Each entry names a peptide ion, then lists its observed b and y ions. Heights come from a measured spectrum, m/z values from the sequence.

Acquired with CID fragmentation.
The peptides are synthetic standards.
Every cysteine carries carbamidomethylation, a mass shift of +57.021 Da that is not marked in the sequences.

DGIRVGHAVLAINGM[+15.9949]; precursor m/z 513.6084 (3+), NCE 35
166.053	92	y1
173.056	5	b2
223.075	64	y2
271.158	12	b5 2+
286.140	38	b3
337.118	51	y3
368.198	163	b7 2+
403.717	266	b8 2+
442.241	78	b4
450.202	39	y4
453.251	432	b9 2+
471.247	754	y9 2+
509.793	8	b10 2+
521.239	8	y5
541.309	15	b5
545.312	999	b11 2+
549.292	10	y11 2+
598.331	21	b6
601.854	981	b12 2+
627.343	36	y12 2+
634.323	73	y6
658.875	436	b13 2+
687.386	500	b14 2+
712.396	56	y14 2+
733.391	12	y7
735.390	59	b7
804.428	4	y8
806.427	18	b8
905.495	20	b9
941.487	4	y9
1018.579	4	b10
1089.616	5	b11
1097.577	1	y11
1202.700	1	b12

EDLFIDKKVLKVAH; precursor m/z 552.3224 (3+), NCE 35
156.077	24	y1
227.114	76	y2
245.077	51	b2
284.184	21	y5 2+
326.182	46	y3
333.719	163	y6 2+
358.161	49	b3
397.766	106	y7 2+
431.221	2	b7 2+
454.277	133	y4
461.813	999	y8 2+
495.269	9	b8 2+
505.229	39	b4
519.327	189	y9 2+
544.803	20	b9 2+
567.361	255	y5
575.869	315	y10 2+
601.345	64	b10 2+
618.313	26	b5
649.403	331	y11 2+
665.392	31	b11 2+
666.430	123	y6
705.945	436	y12 2+
733.340	137	b6
750.445	588	b13 2+
763.459	65	y13 2+
794.525	44	y7
861.435	12	b7
922.620	2	y8
989.530	33	b8
1037.647	1	y9
1088.599	3	b9
1150.731	1	y10
1201.683	2	b10
1329.778	1	b11

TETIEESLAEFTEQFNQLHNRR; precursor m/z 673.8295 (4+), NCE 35
223.135	1	y3 2+
231.098	56	b2
291.665	2	y4 2+
313.174	1	y7 3+
331.220	1	y2
332.145	13	b3
348.207	4	y5 2+
362.197	4	y8 3+
404.883	7	y9 3+
412.236	8	y6 2+
445.229	13	b4
445.263	13	y3
447.897	2	y10 3+
469.257	14	y7 2+
481.580	20	y11 3+
530.603	72	y12 3+
542.792	51	y8 2+
573.617	15	y13 3+
574.272	25	b5
582.322	10	y4
597.296	73	y14 3+
606.821	89	y9 2+
634.990	24	y15 3+
664.001	43	y16 3+
695.406	11	y5
703.314	18	b6
707.015	17	y17 3+
721.866	272	y11 2+
750.030	120	y18 3+
787.724	128	y19 3+
790.346	23	b7
795.400	273	y12 2+
821.407	999	y20 3+
823.465	16	y6
840.066	7	b21 3+
859.922	140	y13 2+
864.421	25	y21 3+
895.440	251	y14 2+
903.431	33	b8
937.507	10	y7
951.982	40	y15 2+
974.468	16	b9
995.498	31	y16 2+
1060.019	20	y17 2+
1084.576	1	y8
1103.510	21	b10
1124.524	131	b19 2+
1124.541	131	y18 2+
1181.545	4	b20 2+
1250.579	2	b11
1259.596	1	b21 2+
1351.626	1	b12
1480.669	1	b13

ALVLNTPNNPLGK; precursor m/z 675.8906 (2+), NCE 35
204.134	51	y2
284.197	281	b3
317.218	29	y3
370.208	19	y7 2+
397.281	177	b4
414.271	193	y4
477.754	3	y9 2+
511.324	193	b5
528.314	91	y5
534.296	316	y10 2+
583.830	503	y11 2+
612.372	384	b6
640.372	125	y12 2+
642.357	63	y6
709.424	22	b7
739.410	999	y7
823.467	25	b8
840.457	571	y8
937.510	261	b9
954.500	569	y9
1034.563	63	b10
1067.584	379	y10
1147.647	154	b11
1166.653	58	y11
1204.668	83	b12

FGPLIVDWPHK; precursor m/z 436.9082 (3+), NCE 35
147.113	7	y1
191.116	2	y3 2+
205.097	131	b2
284.156	89	y4 2+
284.172	89	y2
302.150	8	b3
341.669	12	y5 2+
381.224	38	y3
391.203	40	y6 2+
415.234	21	b4
447.745	24	y7 2+
504.287	25	y8 2+
528.318	54	b5
552.814	999	y9 2+
567.304	52	y4
581.324	231	y10 2+
581.806	223	b10 2+
627.386	12	b6
682.331	55	y5
742.413	27	b7
781.399	34	y6
894.483	23	y7
928.493	1	b8
1007.567	1	y8

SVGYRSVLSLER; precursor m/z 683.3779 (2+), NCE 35
244.129	44	b3
304.162	59	y2
375.201	10	b7 2+
407.193	20	b4
417.246	56	y3
480.285	72	y8 2+
504.278	332	y4
531.801	47	b10 2+
561.817	25	y9 2+
563.294	188	b5
590.328	97	y10 2+
596.322	40	b11 2+
617.362	290	y5
639.862	13	y11 2+
650.326	66	b6
716.430	168	y6
749.394	98	b7
803.462	705	y7
862.478	474	b8
949.510	250	b9
1062.594	397	b10
1122.627	7	y9
1179.648	19	y10
1191.637	999	b11

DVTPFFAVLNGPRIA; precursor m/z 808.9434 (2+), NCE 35
316.150	56	b3
359.240	7	y3
370.724	16	y7 2+
413.203	33	b4
456.293	234	y4
513.314	297	y5
560.271	31	b5
627.357	348	y6
651.372	999	y12 2+
701.896	403	y13 2+
707.340	243	b6
707.878	139	b13 2+
740.441	322	y7
751.430	98	y14 2+
764.420	809	b14 2+
778.377	286	b7
839.510	141	y8
877.445	195	b8
910.547	139	y9
990.529	218	b9
1057.615	98	y10
1104.572	180	b10
1161.594	174	b11
1204.684	20	y11
1258.647	3	b12
1301.736	183	y12
1402.784	12	y13
1414.748	20	b13
1501.853	4	y14

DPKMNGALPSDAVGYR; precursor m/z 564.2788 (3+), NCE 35
171.095	1	b3 2+
175.119	13	y1
198.106	1	y3 2+
213.087	4	b2
283.158	3	y5 2+
322.147	2	b6 2+
338.182	21	y2
341.182	8	b3
357.666	64	b7 2+
384.188	4	y7 2+
395.204	92	y3
414.208	484	b8 2+
432.714	999	y8 2+
462.734	36	b9 2+
472.222	6	b4
489.256	129	y9 2+
494.272	63	y4
506.250	34	b10 2+
524.775	9	y10 2+
553.285	28	y11 2+
565.309	1	y5
586.265	7	b5
599.282	59	b12 2+
610.307	10	y12 2+
643.287	12	b6
648.816	140	b13 2+
675.827	5	y13 2+
677.327	70	b14 2+
680.336	35	y6
714.324	236	b7
739.875	9	y14 2+
758.859	28	b15 2+
767.368	34	y7
788.401	4	y15 2+
827.408	490	b8
864.421	435	y8
924.461	1	b9
977.505	8	y9
1011.493	2	b10
1126.520	1	b11

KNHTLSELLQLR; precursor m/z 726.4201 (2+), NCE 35
243.145	70	b2
288.203	61	y2
341.188	9	b6 2+
380.204	92	b3
386.240	21	y6 2+
416.262	99	y3
462.251	10	b8 2+
481.252	61	b4
486.298	18	y8 2+
518.793	9	b9 2+
529.346	142	y4
594.336	139	b5
605.351	280	y10 2+
639.364	63	b11 2+
642.430	190	y5
662.373	999	y11 2+
681.368	107	b6
771.472	157	y6
810.410	62	b7
858.504	415	y7
923.495	73	b8
971.588	391	y8
1036.579	81	b9
1072.636	386	y9
1164.637	57	b10
1209.695	293	y10
1277.721	60	b11
1323.738	42	y11

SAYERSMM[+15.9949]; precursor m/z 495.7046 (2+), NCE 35
159.076	56	b2
166.053	126	y1
297.094	36	y2
304.145	3	b5 2+
322.140	58	b3
335.138	2	y5 2+
384.126	50	y3
413.182	60	b7 2+
416.670	999	y6 2+
451.182	68	b4
452.189	39	y7 2+
540.227	117	y4
607.283	64	b5
669.269	218	y5
694.315	46	b6
825.356	246	b7
832.333	339	y6
903.370	2	y7

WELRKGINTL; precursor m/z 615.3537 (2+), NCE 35
233.150	89	y2
316.129	194	b2
347.193	45	y3
357.208	14	b5 2+
401.251	45	y7 2+
429.213	50	b3
442.261	64	b7 2+
457.793	999	y8 2+
460.277	7	y4
499.283	292	b8 2+
517.298	23	y5
522.314	144	y9 2+
549.806	338	b9 2+
585.314	210	b4
645.393	163	y6
713.409	251	b5
770.431	66	b6
801.494	160	y7
883.515	445	b7
914.578	502	y8
997.558	121	b8
1043.621	51	y9
1098.605	9	b9

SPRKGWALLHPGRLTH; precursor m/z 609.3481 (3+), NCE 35
185.092	4	b2
235.148	33	b4 2+
257.124	5	y2
292.169	7	y5 2+
340.696	111	y6 2+
341.193	111	b3
356.698	7	b6 2+
370.208	11	y3
392.217	11	b7 2+
409.225	136	y7 2+
448.759	60	b8 2+
465.767	40	y8 2+
469.288	15	b4
505.301	126	b9 2+
522.309	29	y9 2+
526.310	22	y4
557.828	71	y10 2+
573.830	999	b10 2+
583.331	66	y5
622.357	30	b11 2+
650.867	14	y11 2+
680.384	991	y6
712.389	42	b6
728.918	33	b13 2+
743.425	40	y13 2+
783.426	48	b7
785.460	73	b14 2+
817.443	182	y7
821.476	77	y14 2+
835.984	198	b15 2+
896.510	56	b8
930.527	24	y8
1009.594	146	b9
1043.611	7	y9
1114.648	4	y10
1146.653	19	b10
1300.727	1	y11